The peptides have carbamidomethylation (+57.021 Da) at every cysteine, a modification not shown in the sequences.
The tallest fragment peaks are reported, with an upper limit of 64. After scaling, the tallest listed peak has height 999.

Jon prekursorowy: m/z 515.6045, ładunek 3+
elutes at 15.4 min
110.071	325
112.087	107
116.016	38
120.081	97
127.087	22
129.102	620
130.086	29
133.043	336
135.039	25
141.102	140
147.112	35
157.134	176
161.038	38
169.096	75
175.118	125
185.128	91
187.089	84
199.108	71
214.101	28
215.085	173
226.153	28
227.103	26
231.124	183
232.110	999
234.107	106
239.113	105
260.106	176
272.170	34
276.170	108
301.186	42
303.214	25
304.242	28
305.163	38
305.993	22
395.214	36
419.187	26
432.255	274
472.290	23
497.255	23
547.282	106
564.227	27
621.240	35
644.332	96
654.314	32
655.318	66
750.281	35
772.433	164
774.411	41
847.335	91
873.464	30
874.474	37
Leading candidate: CVFKHTPKDERK (prob. 99%)
PTMs: only the fixed ones; Formula: C67H109N21O19S; Monoisotopic mass: 1543.7929 Da; Intensity explained: 64%; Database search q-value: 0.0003
Fragment ions: Imm-H (110.071), Imm-R-NH3 (112.087), Imm-F (120.081), y1-H2O+ (129.102), y1-NH3+ (130.086), a1+ (133.043), y1+ (147.112), int(TP) (199.108), int(PK) (226.153), a2+ (232.110), int(HT) (239.113), b2+ (260.106), int(FK) (276.170), y2+ (303.214), y3+ (432.255), y8-NH3++ (497.255), y4+ (547.282), b5-H2O+ (654.314), y6+ (772.433)

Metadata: Recorded for this sample: organism: Hemiscolopendra marginata; material: whole venom; extract: tryptic digest with spiked E. coli protein standards. Proteolytic enzyme: trypsin. The mass spectrometer was Q Exactive HF.